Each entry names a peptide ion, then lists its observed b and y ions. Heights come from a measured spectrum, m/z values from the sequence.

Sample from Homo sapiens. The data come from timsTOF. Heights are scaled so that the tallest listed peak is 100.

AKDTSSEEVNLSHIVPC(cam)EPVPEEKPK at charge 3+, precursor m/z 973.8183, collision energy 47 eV
-----
416.214, 69 [b(4)]
655.326, 46 [y(11)++]
699.828, 72 [b(13)++]
719.321, 26 [b(7)]
756.370, 100 [b(14)++]
805.905, 71 [b(15)++]
829.932, 51 [y(14)++]
923.520, 7 [y(8)]
947.432, 47 [b(9)]
1097.028, 38 [b(20)++]
1165.589, 61 [y(20)++]
1174.559, 54 [b(11)]
1309.646, 31 [y(11)]
-----

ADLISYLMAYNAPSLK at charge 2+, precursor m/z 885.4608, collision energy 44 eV
-----
300.155, 100 [b(3)]
413.239, 45 [b(4)]
444.282, 38 [y(4)]
515.319, 37 [y(5)]
629.362, 36 [y(6)]
663.335, 40 [b(6)]
792.425, 14 [y(7)]
863.462, 37 [y(8)]
994.503, 49 [y(9)]
1107.587, 11 [y(10)]
1357.682, 40 [y(12)]
1470.766, 24 [y(13)]
-----

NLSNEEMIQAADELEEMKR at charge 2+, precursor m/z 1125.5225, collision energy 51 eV
-----
434.254, 55 [y(3)]
687.294, 69 [b(6)]
805.424, 62 [y(6)]
818.335, 35 [b(7)]
931.419, 92 [b(8)]
1059.478, 31 [b(9)]
1120.530, 49 [y(9)]
1130.515, 100 [b(10)]
1191.567, 68 [y(10)]
1319.626, 83 [y(11)]
1558.705, 91 [b(14)]
-----

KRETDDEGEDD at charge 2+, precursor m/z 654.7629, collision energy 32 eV
-----
249.072, 41 [y(2)]
679.205, 27 [y(6)]
745.348, 58 [b(6)]
874.390, 50 [b(7)]
931.412, 15 [b(8)]
1060.454, 100 [b(9)]
1180.424, 49 [y(10)]
-----

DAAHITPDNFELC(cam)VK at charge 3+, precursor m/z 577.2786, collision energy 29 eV
-----
246.181, 28 [y(2)]
395.167, 30 [b(4)]
406.212, 18 [y(3)]
508.251, 41 [b(5)]
519.296, 100 [y(4)]
541.749, 49 [b(10)++]
561.268, 46 [y(9)++]
609.299, 39 [b(6)]
648.339, 64 [y(5)]
706.352, 30 [b(7)]
795.407, 62 [y(6)]
821.379, 77 [b(8)]
909.450, 35 [y(7)]
935.422, 53 [b(9)]
-----

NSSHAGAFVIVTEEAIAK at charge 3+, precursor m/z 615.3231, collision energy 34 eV
-----
402.271, 49 [y(4)]
426.173, 30 [b(4)]
436.206, 18 [b(9)++]
492.749, 44 [b(10)++]
497.210, 42 [b(5)]
531.314, 37 [y(5)]
554.232, 5 [b(6)]
625.269, 8 [b(7)]
660.356, 71 [y(6)]
761.404, 53 [y(7)]
772.337, 30 [b(8)]
860.472, 100 [y(8)]
871.406, 22 [b(9)]
973.556, 21 [y(9)]
984.490, 15 [b(10)]
1083.558, 28 [b(11)]
-----

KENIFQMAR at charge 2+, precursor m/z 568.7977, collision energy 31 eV
-----
258.145, 68 [b(2)]
372.188, 51 [b(3)]
377.197, 33 [y(3)]
485.272, 46 [b(4)]
505.255, 39 [y(4)]
632.340, 19 [b(5)]
652.324, 100 [y(5)]
760.399, 23 [b(6)]
765.408, 63 [y(6)]
879.451, 83 [y(7)]
891.439, 63 [b(7)]
962.476, 34 [b(8)]
1008.493, 56 [y(8)]
-----

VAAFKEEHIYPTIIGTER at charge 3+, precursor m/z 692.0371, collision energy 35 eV
-----
242.150, 49 [b(3)]
389.218, 34 [b(4)]
443.753, 31 [y(8)++]
456.732, 100 [b(8)++]
462.231, 28 [y(4)]
513.274, 35 [b(9)++]
525.285, 29 [y(9)++]
575.315, 51 [y(5)]
594.806, 70 [b(10)++]
643.332, 27 [b(11)++]
650.356, 42 [y(11)++]
688.399, 19 [y(6)]
693.856, 22 [b(12)++]
750.398, 37 [b(13)++]
775.398, 36 [b(7)]
789.446, 28 [y(7)]
843.446, 37 [y(14)++]
886.499, 68 [y(8)]
912.457, 46 [b(8)]
916.981, 56 [y(15)++]
952.499, 63 [y(16)++]
988.018, 46 [y(17)++]
1025.542, 25 [b(9)]
1049.563, 29 [y(9)]
1162.647, 11 [y(10)]
1188.605, 30 [b(10)]
1285.658, 34 [b(11)]
-----